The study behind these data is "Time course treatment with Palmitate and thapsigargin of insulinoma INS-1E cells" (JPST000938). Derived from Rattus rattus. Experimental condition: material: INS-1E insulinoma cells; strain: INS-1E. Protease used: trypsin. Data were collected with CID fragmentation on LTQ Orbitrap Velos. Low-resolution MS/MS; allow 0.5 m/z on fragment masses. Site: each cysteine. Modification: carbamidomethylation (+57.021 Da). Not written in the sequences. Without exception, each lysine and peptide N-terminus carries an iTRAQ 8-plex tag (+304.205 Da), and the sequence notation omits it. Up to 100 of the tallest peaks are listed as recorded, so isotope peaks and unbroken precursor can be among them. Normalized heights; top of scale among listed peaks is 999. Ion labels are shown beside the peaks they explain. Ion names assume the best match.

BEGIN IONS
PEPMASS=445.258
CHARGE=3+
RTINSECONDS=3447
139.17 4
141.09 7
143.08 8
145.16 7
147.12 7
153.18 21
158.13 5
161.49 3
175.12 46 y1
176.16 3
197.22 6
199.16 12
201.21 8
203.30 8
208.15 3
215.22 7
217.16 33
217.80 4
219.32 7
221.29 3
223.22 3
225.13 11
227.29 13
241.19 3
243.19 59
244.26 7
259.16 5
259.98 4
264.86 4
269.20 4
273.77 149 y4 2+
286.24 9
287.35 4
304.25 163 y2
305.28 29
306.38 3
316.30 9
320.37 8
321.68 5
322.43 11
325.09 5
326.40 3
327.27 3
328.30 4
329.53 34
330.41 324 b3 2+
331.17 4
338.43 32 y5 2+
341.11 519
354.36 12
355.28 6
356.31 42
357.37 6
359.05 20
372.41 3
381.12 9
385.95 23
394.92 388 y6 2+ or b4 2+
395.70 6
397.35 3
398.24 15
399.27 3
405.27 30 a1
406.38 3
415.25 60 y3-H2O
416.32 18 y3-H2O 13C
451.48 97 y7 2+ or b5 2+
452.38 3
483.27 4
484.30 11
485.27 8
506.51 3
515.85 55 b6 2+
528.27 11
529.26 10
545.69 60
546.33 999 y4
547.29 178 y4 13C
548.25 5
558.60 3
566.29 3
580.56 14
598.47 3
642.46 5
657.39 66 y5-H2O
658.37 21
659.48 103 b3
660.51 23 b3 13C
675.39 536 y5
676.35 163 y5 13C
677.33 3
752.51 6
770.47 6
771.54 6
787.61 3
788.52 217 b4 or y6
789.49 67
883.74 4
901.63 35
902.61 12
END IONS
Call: QILELEER - confident
PTMs: only the fixed ones
Elemental formula: C51[13C]7H100N15[15N]O19
Theoretical neutral mass: 1332.7556 Da
Bonds covered: 4 of 7
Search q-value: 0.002
From protein: Alpha-internexin (Ina, P23565)
Residues: 339-346
Neutral mass: 1332.752 Da
Order not fixed by the main ion series: Q1-L3, L5-E6